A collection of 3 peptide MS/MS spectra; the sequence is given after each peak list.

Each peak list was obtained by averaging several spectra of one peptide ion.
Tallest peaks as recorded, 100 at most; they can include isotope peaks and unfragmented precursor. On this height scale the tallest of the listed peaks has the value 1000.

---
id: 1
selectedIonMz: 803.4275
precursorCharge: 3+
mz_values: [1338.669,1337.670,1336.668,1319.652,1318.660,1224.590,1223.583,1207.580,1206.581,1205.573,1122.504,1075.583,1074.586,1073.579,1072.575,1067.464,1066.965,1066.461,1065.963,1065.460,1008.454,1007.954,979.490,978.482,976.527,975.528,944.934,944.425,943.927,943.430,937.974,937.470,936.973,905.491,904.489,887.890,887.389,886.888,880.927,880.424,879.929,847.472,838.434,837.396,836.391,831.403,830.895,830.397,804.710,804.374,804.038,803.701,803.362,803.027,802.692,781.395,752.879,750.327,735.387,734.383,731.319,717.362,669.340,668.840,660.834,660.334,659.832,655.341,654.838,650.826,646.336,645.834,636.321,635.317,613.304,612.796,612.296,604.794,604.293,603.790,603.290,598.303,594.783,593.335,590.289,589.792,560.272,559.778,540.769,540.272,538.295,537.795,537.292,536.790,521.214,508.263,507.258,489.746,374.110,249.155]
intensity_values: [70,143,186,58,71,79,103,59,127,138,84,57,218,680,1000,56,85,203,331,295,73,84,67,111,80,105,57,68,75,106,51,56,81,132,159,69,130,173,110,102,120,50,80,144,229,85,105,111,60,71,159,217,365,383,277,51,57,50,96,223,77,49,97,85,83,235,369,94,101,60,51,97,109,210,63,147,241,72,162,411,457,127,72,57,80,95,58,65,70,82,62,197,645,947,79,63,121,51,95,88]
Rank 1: SLDLGHNQLTGSIPAGLVQGQFR
Estimated confidence: highly likely
Monoisotopic mass: 2407.2608 Da; Bond coverage: 10 of 22; Residues the ladder does not order: S1-L9, G11-S12, G20-R23
What each peak is: b9²⁺ 489.746, y4 507.258, y4 iso1 508.263, y10²⁺ 536.790, y10²⁺ iso1 537.292, y10²⁺ iso2 537.795, y10²⁺ iso3 538.295, b10²⁺ 540.272, b10²⁺ iso1 540.769, b11-H2O²⁺ 559.778, b11-NH3²⁺ 560.272, y11²⁺ 593.335, b12-H2O²⁺ 603.290, b12-H2O²⁺ iso1 603.790, b12-H2O²⁺ iso2 604.293, b12-H2O²⁺ iso3 604.794, b12²⁺ 612.296, b12²⁺ iso1 612.796, b12²⁺ iso2 613.304, y5 635.317, y5 iso1 636.321, b13-H2O²⁺ 659.832, b13-H2O²⁺ iso1 660.334, b13-H2O²⁺ iso2 660.834, b13²⁺ 668.840, b13²⁺ iso1 669.340, b14²⁺ 717.362, y6 734.383, y6 iso1 735.387, b15²⁺ 752.879, b16²⁺ 781.395, y7 847.472, y8 904.489, y8 iso1 905.491, y9 975.528, y9 iso1 976.527, b9 978.482, b9 iso1 979.490, y10 1072.575, y10 iso1 1073.579, y10 iso2 1074.586, y10 iso3 1075.583, b12-H2O 1205.573, b12-H2O iso1 1206.581, b12-H2O iso2 1207.580, b12 1223.583, b12 iso1 1224.590, b13-H2O 1318.660, b13-H2O iso1 1319.652, b13 1336.668, b13 iso1 1337.670, b13 iso2 1338.669

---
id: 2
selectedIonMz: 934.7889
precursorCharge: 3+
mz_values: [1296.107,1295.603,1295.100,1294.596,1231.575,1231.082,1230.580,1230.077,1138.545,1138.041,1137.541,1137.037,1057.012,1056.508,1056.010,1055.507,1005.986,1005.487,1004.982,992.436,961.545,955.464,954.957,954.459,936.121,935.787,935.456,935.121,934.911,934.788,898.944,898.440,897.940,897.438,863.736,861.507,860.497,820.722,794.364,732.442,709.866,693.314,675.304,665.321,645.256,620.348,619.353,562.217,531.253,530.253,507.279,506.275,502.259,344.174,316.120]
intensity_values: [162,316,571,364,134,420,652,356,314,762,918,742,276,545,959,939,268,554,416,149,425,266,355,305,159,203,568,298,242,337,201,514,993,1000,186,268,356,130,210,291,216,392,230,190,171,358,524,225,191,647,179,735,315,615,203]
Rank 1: TIEWYTTNPDYWGDVTGALLPHPR
Estimated confidence: almost certain
Monoisotopic mass: 2801.3449 Da; Bond coverage: 13 of 23; Residues the ladder does not order: T1-I2, P9-Y11, W12-V15, G17-A18, P21-R24
What each peak is: internal-EW 316.120, b3 344.174, a4 502.259, y4 506.275, y4 iso1 507.279, b4 530.253, b4 iso1 531.253, internal-PDYW 562.217, y5 619.353, y5 iso1 620.348, a5 665.321, b5-H2O 675.304, b5 693.314, y13²⁺ 709.866, y6 732.442, b6 794.364, y8 860.497, y8 iso1 861.507, y16²⁺ 897.438, y16²⁺ iso1 897.940, y16²⁺ iso2 898.440, y16²⁺ iso3 898.944, precursor³⁺ 934.788, precursor³⁺ iso1 935.121, precursor³⁺ iso2 935.456, precursor³⁺ iso3 935.787, y17²⁺ 954.459, y17²⁺ iso1 954.957, y17²⁺ iso2 955.464, y9 961.545, y18²⁺ 1004.982, y18²⁺ iso1 1005.487, y18²⁺ iso2 1005.986, y19²⁺ 1055.507, y19²⁺ iso1 1056.010, y19²⁺ iso2 1056.508, y19²⁺ iso3 1057.012, y20²⁺ 1137.037, y20²⁺ iso1 1137.541, y20²⁺ iso2 1138.041, y20²⁺ iso3 1138.545, y21²⁺ 1230.077, y21²⁺ iso1 1230.580, y21²⁺ iso2 1231.082, y21²⁺ iso3 1231.575, y22²⁺ 1294.596, y22²⁺ iso1 1295.100, y22²⁺ iso2 1295.603, y22²⁺ iso3 1296.107

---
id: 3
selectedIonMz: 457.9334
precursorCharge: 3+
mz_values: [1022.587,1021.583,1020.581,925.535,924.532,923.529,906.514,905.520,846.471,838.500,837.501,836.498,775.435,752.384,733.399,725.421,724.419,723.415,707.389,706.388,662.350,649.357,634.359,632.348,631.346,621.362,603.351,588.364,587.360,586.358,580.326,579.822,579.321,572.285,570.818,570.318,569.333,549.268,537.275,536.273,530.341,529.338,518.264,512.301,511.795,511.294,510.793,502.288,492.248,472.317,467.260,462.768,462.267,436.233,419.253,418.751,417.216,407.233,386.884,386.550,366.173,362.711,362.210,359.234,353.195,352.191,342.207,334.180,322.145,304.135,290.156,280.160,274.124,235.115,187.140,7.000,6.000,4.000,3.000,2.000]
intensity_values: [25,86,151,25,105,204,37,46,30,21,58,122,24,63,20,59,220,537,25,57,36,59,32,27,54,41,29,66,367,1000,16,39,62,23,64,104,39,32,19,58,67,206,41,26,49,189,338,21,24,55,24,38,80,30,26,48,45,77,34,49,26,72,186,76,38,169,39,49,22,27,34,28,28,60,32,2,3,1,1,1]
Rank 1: TLHPSIHGGILAR
Estimated confidence: almost certain
Monoisotopic mass: 1370.7783 Da; Bond coverage: 9 of 12; Residues the ladder does not order: T1-L2, L11-R13
What each peak is: a2 187.140, internal-HP 235.115, internal-HPS-H2O 304.135, internal-HPS 322.145, b3-H2O 334.180, y3-NH3 342.207, b3 352.191, b3 iso1 353.195, y3 359.234, y7²⁺ 362.210, y7²⁺ iso1 362.711, y11³⁺ 386.550, y11³⁺ iso1 386.884, y8²⁺ 418.751, y8²⁺ iso1 419.253, y9²⁺ 462.267, y9²⁺ iso1 462.768, y4 472.317, internal-PSIHG 492.248, y10²⁺ 510.793, y10²⁺ iso1 511.294, y10²⁺ iso2 511.795, y10²⁺ iso3 512.301, b5-H2O 518.264, y5 529.338, y5 iso1 530.341, b5 536.273, b5 iso1 537.275, internal-PSIHGG 549.268, y6-NH3 569.333, y11-H2O²⁺ 570.318, y11-H2O²⁺ iso1 570.818, y11²⁺ 579.321, y11²⁺ iso1 579.822, y11²⁺ iso2 580.326, y6 586.358, y6 iso1 587.360, y6 iso2 588.364, a6 621.362, b6-H2O 631.346, b6-H2O iso1 632.348, b6 649.357, y7-NH3 706.388, y7-NH3 iso1 707.389, y7 723.415, y7 iso1 724.419, y7 iso2 725.421, y8 836.498, y8 iso1 837.501, y8 iso2 838.500, y9-H2O 905.520, y9-H2O iso1 906.514, y9 923.529, y9 iso1 924.532, y9 iso2 925.535, y10 1020.581, y10 iso1 1021.583, y10 iso2 1022.587

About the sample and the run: The sample originates from Zea mays. Ions fragmented via CID.